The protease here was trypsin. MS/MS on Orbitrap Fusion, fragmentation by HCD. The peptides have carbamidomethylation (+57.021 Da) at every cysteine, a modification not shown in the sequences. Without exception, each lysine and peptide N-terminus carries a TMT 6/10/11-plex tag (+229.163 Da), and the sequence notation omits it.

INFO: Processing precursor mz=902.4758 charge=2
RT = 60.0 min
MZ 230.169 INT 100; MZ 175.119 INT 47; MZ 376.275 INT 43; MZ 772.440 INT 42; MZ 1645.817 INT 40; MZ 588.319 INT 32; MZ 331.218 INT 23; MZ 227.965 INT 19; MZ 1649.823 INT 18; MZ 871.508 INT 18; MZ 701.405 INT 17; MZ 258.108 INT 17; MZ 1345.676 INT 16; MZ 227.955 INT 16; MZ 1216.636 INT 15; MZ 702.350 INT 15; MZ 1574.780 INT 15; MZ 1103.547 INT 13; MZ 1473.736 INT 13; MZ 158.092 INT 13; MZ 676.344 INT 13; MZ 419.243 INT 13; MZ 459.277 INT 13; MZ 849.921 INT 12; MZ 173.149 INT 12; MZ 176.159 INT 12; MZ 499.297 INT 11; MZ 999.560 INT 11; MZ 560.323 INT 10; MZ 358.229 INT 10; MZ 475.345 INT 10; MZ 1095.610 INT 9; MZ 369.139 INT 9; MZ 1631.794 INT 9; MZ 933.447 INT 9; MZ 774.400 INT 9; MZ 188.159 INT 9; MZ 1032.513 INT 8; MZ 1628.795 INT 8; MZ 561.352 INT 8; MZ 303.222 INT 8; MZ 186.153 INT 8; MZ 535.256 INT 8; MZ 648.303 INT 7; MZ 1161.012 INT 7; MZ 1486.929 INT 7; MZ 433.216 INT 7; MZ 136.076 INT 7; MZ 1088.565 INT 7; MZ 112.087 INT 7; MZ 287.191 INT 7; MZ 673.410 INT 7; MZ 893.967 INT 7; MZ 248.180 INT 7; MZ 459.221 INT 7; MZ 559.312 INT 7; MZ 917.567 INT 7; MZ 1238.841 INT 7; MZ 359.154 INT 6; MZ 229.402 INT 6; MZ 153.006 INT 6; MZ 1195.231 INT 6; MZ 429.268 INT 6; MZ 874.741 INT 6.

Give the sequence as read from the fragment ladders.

Precursor (2+) at m/z 902.4758: neutral mass 1802.937 Da.

Reading the y ions from the C-terminus, with water plus a proton (19.018) as the start:
y1 175.119: +156.101 = R
y3 419.243: +244.124 = a gap (could be F + P, or L/I + M, in either order)
y5 676.344: +257.101 = a gap (could be A + W, or C(+57.02) + P, or E + Q, in either order)
y7 933.447: +257.103 = a gap (could be A + W, or C(+57.02) + P, or E + Q, in either order)
y8 1032.513: +99.066 = V
y9 1103.547: +71.034 = A
y10 1216.636: +113.089 = L/I
y11 1345.676: +129.040 = E
y12 1473.736: +128.060 = Q
Mass difference, last y ion to MH+: 330.21 = T with the terminal +229.16

In the b series, reading runs from the N-terminus and begins at a proton (1.007):
b1 331.218: +330.211 = T with the terminal +229.16
b2 459.277: +128.059 = Q
b3 588.319: +129.042 = E
b4 701.405: +113.086 = L/I
b5 772.440: +71.035 = A
b6 871.508: +99.068 = V
b7 999.560: +128.052 = Q

The complement of y 676.344 lies 129.05 from b 999.560: E

The steps fix TQELAVQE(257.101 Da)(244.124 Da)R, where a mass stands for residues that they leave open. Leu and Ile weigh the same, so both are written L.

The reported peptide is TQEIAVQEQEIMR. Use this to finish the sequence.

257.101: QE, 257.101 by calculation
244.124: IM, 244.125 by calculation
The peptide's calculated mass is 1802.940 Da.

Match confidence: almost certain
Fragment annotation:
mz,ion
112.087,imm(R-NH3)
158.092,y_1-NH3
175.119,y_1
230.169,cleaved tag
303.222,a_1
331.218,b_1
419.243,y_3
459.277,b_2
560.323,a_3
588.319,b_3
673.410,a_4
676.344,y_5
701.405,b_4
772.440,b_5
871.508,b_6
893.967,prec-NH3²⁺
933.447,y_7
999.560,b_7
1032.513,y_8
1103.547,y_9
1216.636,y_10
1345.676,y_11
1473.736,y_12